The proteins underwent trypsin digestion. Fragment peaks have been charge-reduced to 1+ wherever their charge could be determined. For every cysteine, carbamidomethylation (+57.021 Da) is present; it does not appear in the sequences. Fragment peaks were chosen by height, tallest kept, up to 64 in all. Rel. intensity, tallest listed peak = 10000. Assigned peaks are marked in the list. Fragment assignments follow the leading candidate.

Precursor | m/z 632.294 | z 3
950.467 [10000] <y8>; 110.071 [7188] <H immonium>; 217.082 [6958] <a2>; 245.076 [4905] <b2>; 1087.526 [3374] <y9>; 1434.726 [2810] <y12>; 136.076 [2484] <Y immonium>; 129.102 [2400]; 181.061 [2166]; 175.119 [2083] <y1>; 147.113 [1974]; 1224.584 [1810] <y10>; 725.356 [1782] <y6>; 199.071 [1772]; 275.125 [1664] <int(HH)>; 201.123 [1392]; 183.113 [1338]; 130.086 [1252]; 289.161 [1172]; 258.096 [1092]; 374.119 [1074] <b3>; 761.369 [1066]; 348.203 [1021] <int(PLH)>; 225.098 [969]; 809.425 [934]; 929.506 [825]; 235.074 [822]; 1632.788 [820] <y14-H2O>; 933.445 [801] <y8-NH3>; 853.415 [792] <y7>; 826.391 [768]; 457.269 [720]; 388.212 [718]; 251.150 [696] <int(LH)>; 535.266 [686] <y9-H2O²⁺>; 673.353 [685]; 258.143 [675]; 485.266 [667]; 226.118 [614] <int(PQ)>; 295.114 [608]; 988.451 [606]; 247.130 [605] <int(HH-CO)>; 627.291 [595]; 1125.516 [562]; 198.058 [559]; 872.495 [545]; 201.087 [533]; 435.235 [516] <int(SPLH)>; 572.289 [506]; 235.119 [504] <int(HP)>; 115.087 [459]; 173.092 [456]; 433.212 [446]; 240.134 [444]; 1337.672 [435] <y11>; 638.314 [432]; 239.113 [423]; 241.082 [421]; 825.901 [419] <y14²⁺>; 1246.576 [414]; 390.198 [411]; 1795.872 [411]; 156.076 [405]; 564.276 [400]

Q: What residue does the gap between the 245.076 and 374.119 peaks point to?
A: Gap: 129.043 | Match: glutamate (E) | Residue mass: 129.043

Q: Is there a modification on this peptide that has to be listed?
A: No, nothing to report.

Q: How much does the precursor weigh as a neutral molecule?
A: 1893.860 Da, where the mass equals 3 times (m/z − 1.00728).

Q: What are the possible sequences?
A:
1. DEESPLHHPQGYQTTR 99%